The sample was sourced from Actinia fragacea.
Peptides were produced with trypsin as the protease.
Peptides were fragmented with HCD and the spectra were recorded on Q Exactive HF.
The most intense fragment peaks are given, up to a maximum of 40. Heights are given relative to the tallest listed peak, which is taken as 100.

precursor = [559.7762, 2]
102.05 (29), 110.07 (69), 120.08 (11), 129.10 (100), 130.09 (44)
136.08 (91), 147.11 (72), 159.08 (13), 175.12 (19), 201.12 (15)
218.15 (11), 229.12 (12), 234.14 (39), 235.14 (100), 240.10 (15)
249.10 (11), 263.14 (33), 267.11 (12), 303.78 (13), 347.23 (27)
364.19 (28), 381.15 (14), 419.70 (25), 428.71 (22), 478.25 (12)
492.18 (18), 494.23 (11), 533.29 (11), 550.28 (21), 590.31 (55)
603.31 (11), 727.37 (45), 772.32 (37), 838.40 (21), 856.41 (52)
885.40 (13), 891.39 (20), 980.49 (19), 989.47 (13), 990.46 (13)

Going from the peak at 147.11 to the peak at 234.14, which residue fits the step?
Peak-to-peak difference 87.03; matches serine (S), residue mass 87.03.

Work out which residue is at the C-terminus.
K, lysine.

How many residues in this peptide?
The peptide has 10 residues.

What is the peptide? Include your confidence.
1. YVEHGADLSK - 99%

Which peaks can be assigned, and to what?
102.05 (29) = immonium E, 110.07 (69) = immonium H, 120.08 (11) = ?, 129.10 (100) = y_1-H2O, 130.09 (44) = y_1-NH3
136.08 (91) = immonium Y, 147.11 (72) = y_1, 159.08 (13) = ?, 175.12 (19) = ?, 201.12 (15) = int(LS)
218.15 (11) = ?, 229.12 (12) = int(VE), 234.14 (39) = y_2, 235.14 (100) = a_2, 240.10 (15) = ?
249.10 (11) = int(EH-H2O), 263.14 (33) = b_2, 267.11 (12) = int(EH), 303.78 (13) = ?, 347.23 (27) = y_3
364.19 (28) = y_7++, 381.15 (14) = int(HGAD), 419.70 (25) = y_8-H2O++, 428.71 (22) = y_8++, 478.25 (12) = y_9++
492.18 (18) = ?, 494.23 (11) = ?, 533.29 (11) = y_5, 550.28 (21) = ?, 590.31 (55) = y_6
603.31 (11) = ?, 727.37 (45) = y_7, 772.32 (37) = b_7, 838.40 (21) = y_8-H2O, 856.41 (52) = y_8
885.40 (13) = b_8, 891.39 (20) = ?, 980.49 (19) = ?, 989.47 (13) = ?, 990.46 (13) = ?

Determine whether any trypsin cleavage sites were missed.
Missed sites: 0.

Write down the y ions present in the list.
y1, y2, y3, y5, y6, y7, y8 and y9.

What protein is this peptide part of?
50 kDa hatching enzyme-like (LOC116286565, A0A6P8GZR6, Actinia tenebrosa), residues 105 to 114.

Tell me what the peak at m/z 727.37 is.
At m/z 727.37: y_7, corresponding to the last 7 residues (HGADLSK), charge 1+.